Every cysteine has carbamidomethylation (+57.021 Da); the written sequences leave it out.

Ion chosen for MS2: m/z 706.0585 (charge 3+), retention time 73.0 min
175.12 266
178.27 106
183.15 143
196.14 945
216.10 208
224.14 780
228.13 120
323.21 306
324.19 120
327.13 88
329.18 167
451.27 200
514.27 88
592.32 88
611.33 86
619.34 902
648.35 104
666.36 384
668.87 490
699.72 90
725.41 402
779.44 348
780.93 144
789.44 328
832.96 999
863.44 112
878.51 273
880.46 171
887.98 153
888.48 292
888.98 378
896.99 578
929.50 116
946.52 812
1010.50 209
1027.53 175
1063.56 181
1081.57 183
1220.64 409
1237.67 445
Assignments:
y1	175.12
internal QS	216.10
internal VQ	228.13
b3	324.19
internal SQI	329.18
y8++	514.27
y10++	619.34
y11++	668.87
y12++	725.41
y13-NH3++	780.93
y13++	789.44
y14++	832.96
y7-NH3	863.44
y7	880.46
y15-H2O++	887.98
y15-NH3++	888.48
y15-NH3++ iso1	888.98
y15++	896.99
y16++	946.52
y8-NH3	1010.50
y8	1027.53
y10-NH3	1220.64
y10	1237.67
Match: [-17.0265]-QLVQSQIVPIFGYSELRR
Probability: 0.99
Chemical formula: C97H154N26O27 | Monoisotopic mass: 2115.1477 Da | Precursor error: +2.8 ppm | Explained intensity: 64% | Backbone bonds with an ion: 10 of 17 | Protein match: Cell division control protein 45 (CDC45, Q08032) | Residues: 52-69 | Taxon: Saccharomyces cerevisiae | Measured neutral mass: 2115.154 Da | Order taken from the database: Q1-L2, P9-I10, G12-R17

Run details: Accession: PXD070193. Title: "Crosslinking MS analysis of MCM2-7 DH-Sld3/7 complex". Source organism: Saccharomyces cerevisiae. Conditions of this sample: run type: fraction series; material: purified MCM2-7 double hexamer-Sld3/Sld7 protein complex; treatment: BS3 crosslinking; dose: 5 mM BS3; extract: tryptic peptides, size exclusion enriched crosslinked peptides; fraction: SEC fraction 9. Proteins were subjected to digestion with trypsin. Tandem mass spectra were obtained on Orbitrap Fusion Lumos.